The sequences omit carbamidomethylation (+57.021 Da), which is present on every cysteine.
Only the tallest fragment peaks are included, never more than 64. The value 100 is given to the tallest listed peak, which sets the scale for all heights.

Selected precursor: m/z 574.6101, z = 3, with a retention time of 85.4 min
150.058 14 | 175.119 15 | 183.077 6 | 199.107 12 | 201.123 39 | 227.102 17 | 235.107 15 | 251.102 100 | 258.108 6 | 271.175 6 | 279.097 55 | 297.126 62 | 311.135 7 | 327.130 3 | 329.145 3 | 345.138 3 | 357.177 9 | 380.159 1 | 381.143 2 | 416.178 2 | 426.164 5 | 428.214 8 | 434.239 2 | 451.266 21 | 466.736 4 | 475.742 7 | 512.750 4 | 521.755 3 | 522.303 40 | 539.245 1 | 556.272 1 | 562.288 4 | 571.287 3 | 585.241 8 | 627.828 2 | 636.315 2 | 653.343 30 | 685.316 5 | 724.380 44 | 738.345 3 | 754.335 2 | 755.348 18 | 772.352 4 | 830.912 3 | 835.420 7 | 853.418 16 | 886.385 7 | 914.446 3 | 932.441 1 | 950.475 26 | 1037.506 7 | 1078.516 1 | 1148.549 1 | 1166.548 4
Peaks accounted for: 175.119 -> y1 | 451.266 -> y3 | 522.303 -> y4 | 653.343 -> y5 | 724.380 -> y6 | 853.418 -> y7 | 950.475 -> y8 | 475.742 -> y8(2+) | 1037.506 -> y9 | 1166.548 -> y10 | 357.177 -> b3 | 428.214 -> b4 | 556.272 -> b5 | 685.316 -> b6 | 772.352 -> b7 | 271.175 -> y2-17 | 434.239 -> y3-17 | 636.315 -> y5-17 | 835.420 -> y7-18 | 466.736 -> y8-18(2+) | 1148.549 -> y10-18 | 738.345 -> y13-18(2+) | 539.245 -> b5-17 | 754.335 -> b7-18 | 201.123 -> a2 | 199.107 -> internal-PE-28 | 227.102 -> internal-PE | 235.107 -> internal-AY | 258.108 -> internal-QE | 311.135 -> internal-AQE-18 | 327.130 -> internal-QES-18 | 329.145 -> internal-AQE | 345.138 -> internal-QES | 416.178 -> internal-AQES
Leading candidate: DLQAQESPEAMAYLR
Assignment confidence: almost certain, 99%
Modifications: none
Molecular formula: C73H116N20O26S
Theoretical neutral mass: 1720.8090 Da
Precursor mass error: -0.3 ppm
Explained intensity: 55%
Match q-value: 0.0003
Taxon: Salmo salar
Neutral mass: 1720.808 Da
Order not shown by the fragments: D1-Q3, Y13-L14

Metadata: Organism(s): Salmo salar. Sample conditions: material: blood plasma. Proteolytic enzyme: trypsin. Note that the instrument was Q Exactive.